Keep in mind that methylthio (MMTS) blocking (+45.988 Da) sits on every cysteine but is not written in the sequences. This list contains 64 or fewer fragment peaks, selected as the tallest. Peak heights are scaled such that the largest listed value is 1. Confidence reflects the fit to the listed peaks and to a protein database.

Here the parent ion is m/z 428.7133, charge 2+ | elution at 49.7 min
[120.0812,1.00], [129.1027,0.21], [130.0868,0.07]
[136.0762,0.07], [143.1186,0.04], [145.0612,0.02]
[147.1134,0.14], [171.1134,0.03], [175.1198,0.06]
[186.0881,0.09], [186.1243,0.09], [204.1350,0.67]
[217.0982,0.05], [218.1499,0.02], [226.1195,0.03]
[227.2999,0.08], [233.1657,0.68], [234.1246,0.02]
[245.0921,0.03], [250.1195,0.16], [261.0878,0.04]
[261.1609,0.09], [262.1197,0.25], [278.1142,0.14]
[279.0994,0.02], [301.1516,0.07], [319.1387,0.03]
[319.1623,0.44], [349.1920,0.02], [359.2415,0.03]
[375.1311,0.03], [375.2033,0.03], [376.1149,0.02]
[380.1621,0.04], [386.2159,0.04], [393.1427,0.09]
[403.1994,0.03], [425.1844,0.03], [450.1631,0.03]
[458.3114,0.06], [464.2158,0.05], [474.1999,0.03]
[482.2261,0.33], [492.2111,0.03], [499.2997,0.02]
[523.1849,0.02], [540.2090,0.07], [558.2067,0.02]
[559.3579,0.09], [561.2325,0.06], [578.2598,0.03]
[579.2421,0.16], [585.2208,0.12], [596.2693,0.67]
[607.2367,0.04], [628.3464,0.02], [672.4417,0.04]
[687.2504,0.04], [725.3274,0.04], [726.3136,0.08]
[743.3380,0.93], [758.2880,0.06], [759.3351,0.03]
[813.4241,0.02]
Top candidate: IFNYDGK
Reliability: 0.99
Lower-ranked matches: none in contention
PTMs: none | Elemental formula: C40H57N9O12 | Theoretical neutral mass: 855.4127 Da | Error: -0.7 ppm | Backbone bonds with an ion: 6 of 6 | Measured neutral mass: 855.412 Da
Matched peaks: immonium F 120.0812; y1-H2O+ 129.1027; y1-NH3+ 130.0868; immonium Y 136.0762; y1+ 147.1134; y2-H2O+ 186.1243; y2+ 204.1350; a2+ 233.1657; int. FN-CO 234.1246; int. NY-CO 250.1195; b2+ 261.1609; int. FN 262.1197; int. NY 278.1142; int. YD 279.0994; y3-H2O+ 301.1516; y3+ 319.1623; b3+ 375.2033; int. NYD 393.1427; int. FNY 425.1844; int. NYDG 450.1631; y4-H2O+ 464.2158; y4+ 482.2261; int. FNYD 540.2090; y5-H2O+ 578.2598; y5-NH3+ 579.2421; y5+ 596.2693; y6-H2O+ 725.3274; y6-NH3+ 726.3136; y6+ 743.3380

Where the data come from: organism=Arabidopsis thaliana. Experimental condition: strain: Col-0; material: seedlings, 7-day-old; extract: streptavidin pull-down of biotinylated proteins, on-bead trypsin digest. The protease here was trypsin. The instrument in this experiment was Orbitrap Exploris 480; ions were fragmented by HCD.